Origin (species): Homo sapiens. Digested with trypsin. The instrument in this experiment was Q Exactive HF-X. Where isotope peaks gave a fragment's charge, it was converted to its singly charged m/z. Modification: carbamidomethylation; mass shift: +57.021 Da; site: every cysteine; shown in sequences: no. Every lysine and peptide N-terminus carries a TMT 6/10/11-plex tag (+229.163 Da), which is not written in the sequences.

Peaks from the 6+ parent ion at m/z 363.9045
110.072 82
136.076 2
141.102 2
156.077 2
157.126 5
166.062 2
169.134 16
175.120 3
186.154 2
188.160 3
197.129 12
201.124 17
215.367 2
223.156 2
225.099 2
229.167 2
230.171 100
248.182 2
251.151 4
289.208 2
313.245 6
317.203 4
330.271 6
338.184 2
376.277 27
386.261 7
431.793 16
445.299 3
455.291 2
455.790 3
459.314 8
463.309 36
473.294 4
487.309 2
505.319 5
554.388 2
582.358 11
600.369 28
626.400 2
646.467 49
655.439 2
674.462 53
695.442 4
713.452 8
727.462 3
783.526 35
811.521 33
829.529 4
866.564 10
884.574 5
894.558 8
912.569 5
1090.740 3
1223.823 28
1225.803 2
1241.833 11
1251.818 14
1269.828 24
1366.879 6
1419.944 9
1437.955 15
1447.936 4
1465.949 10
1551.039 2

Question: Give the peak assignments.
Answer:
230.171  cleaved tag
110.072  immonium H
674.462  b2
646.467  a2
463.309  y2
783.526  a3
811.521  b3
600.369  y3
376.277  y1
1269.828  b5
169.134  internal PV-CO
1437.955  a7
1251.818  b5-H2O
197.129  internal PV
582.358  y3-H2O
1241.833  a5
1465.949  b7
459.314  internal TK
894.558  b4-H2O
713.452  y4
1366.879  b6
884.574  a4
912.569  b4
1447.936  b7-H2O
251.151  internal IH
695.442  y4-H2O
317.203  b1
445.299  y2-H2O
225.099  internal HS
455.291  y6++
554.388  internal KPV
338.184  internal IHS
655.439  internal TKPV
223.156  internal IH-CO
289.208  a1

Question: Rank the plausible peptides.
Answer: SKHTKPVIHSK
Confidence: 99%
Other contenders: none

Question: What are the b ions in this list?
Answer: b1, b2, b3, b4, b5, b6 and b7.

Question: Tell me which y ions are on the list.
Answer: y1, y2, y3, y4 and y6.

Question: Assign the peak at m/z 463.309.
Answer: m/z 463.309 = y2; the last 2 residues (SK), charge 1+.

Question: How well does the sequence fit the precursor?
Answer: The calculated value is m/z 363.9043, and the resulting error is +0.6 ppm.